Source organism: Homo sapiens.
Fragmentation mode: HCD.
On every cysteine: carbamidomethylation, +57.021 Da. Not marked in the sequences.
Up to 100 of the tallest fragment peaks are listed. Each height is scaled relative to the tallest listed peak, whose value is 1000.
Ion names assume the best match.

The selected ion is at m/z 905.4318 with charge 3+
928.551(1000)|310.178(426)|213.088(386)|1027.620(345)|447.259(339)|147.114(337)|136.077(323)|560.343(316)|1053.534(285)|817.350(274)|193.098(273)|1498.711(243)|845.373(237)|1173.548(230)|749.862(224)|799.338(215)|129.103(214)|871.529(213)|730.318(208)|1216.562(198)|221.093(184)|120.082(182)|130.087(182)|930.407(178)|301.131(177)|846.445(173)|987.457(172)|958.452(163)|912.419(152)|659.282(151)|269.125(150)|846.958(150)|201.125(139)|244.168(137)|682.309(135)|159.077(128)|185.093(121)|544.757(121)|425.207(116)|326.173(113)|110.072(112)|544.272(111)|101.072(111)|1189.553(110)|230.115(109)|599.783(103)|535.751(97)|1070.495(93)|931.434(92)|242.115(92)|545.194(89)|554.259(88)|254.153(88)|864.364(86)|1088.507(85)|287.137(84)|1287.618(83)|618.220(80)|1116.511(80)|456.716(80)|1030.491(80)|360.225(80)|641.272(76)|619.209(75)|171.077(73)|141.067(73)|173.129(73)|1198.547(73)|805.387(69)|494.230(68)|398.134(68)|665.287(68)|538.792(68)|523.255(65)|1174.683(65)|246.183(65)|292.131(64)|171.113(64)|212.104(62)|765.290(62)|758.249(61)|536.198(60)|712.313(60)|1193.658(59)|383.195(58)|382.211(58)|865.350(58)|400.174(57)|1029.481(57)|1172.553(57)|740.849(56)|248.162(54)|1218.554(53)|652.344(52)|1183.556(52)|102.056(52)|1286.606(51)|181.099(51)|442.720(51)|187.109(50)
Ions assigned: {"y_1 +K": 147.11, "y_2 +Y": 310.18, "y_3 +N(deam)": 425.21, "y_5 +QE": 682.31, "y_6 +Y": 845.37, "y_7 +L": 958.45, "y_8 +A": 1029.48, "y_10 +GS": 1173.55, "y_13 +PDL": 1498.71, "y_13^2": 749.86, "y_23^3": 805.39, "b_2 +YH": 301.13, "b_6": 659.28, "b_7 +A": 730.32, "b_8 +S": 817.35, "b_10 +LG": 987.46, "b_10^2": 494.23, "b_11 +T": 1088.51, "b_11^2": 544.76, "b_12 +Q": 1216.56, "y_1-H2O": 129.10, "y_1-NH3": 130.09, "y_5-NH3": 665.29, "y_13-H2O^2": 740.85, "b_6-H2O": 641.27, "b_7-H2O": 712.31, "b_8-H2O": 799.34, "b_8-H2O^2": 400.17, "b_9-H2O": 912.42, "b_9-H2O^2": 456.72, "b_11-H2O": 1070.50, "b_11-H2O^2": 535.75, "b_12-H2O": 1198.55, "b_12-H2O^2": 599.78, "int AS-H2O": 141.07, "int AS": 159.08, "int VA": 171.11, "int SL-CO": 173.13, "int PD-CO": 185.09, "int SV": 187.11, "int SL": 201.13, "int TQ-H2O": 212.10, "int PD": 213.09, "int TQ": 230.12, "int GTQ-H2O": 269.13, "int GTQ": 287.14, "int YQ": 292.13, "int PDL": 326.17, "int PDLG": 383.20, "int YQEN(deam)": 536.20, "imm(Q)": 101.07, "imm(E)": 102.06, "imm(H)": 110.07, "imm(Y)": 136.08}
Possible identities:
  YHGDSVASLGTQPDLGSALYQEN(deam)YK, 99%
Modified residues: deamidation on N23
Formula: C119H176N30O43
Explained intensity: 55%
Cleavages seen: 15 of 24
Species: Homo sapiens
Observed mass: 2713.274 Da